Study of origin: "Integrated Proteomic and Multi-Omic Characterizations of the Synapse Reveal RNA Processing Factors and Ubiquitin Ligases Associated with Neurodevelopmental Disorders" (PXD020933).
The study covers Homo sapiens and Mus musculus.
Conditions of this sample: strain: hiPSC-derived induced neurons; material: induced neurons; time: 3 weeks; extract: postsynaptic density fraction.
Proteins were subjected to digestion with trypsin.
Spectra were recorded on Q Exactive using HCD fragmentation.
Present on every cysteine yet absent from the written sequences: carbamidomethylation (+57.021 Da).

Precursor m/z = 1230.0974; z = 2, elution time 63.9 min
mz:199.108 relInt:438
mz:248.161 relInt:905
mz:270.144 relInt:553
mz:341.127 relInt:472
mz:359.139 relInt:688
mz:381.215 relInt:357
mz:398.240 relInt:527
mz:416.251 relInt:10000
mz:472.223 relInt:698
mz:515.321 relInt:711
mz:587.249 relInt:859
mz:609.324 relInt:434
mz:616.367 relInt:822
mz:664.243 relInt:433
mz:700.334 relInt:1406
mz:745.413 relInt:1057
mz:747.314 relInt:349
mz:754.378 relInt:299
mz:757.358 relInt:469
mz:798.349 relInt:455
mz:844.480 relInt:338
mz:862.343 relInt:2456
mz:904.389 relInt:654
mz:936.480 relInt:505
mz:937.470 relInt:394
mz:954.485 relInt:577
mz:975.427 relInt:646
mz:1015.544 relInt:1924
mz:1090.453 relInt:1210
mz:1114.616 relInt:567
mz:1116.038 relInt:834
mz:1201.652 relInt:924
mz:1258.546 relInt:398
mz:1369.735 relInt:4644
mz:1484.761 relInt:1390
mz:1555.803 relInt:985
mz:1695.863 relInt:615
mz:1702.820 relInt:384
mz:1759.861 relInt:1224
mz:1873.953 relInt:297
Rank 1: LDPTCLGM(+15.99)ADPASVGNVETVPATK
Certainty: 99%
Modifications: oxidation on M8; Calculated monoisotopic mass: 2458.1720 Da; Precursor error: +3.4 ppm; Share of listed intensity explained: 85%; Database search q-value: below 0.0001; Source protein: G protein-regulated inducer of neurite outgrowth 1 (GPRIN1, Q7Z2K8); Taxon: Homo sapiens; Observed mass: 2458.180 Da
Assigned peaks:
199.108  internal PT
248.161  y2
270.144  internal PAT
341.127  internal PTC-H2O
359.139  internal PTC
398.240  y4-H2O
416.251  y4
472.223  internal PTCL
515.321  y5
587.249  b5
616.367  y6
700.334  b6
745.413  y7
757.358  b7
844.480  y8
904.389  b8
975.427  b9
1015.544  y10
1090.453  b10
1114.616  y11
1116.038  y22++
1201.652  y12
1258.546  b12
1369.735  y14
1484.761  y15
1555.803  y16
1695.863  y18-CH4SO
1702.820  y17
1759.861  y18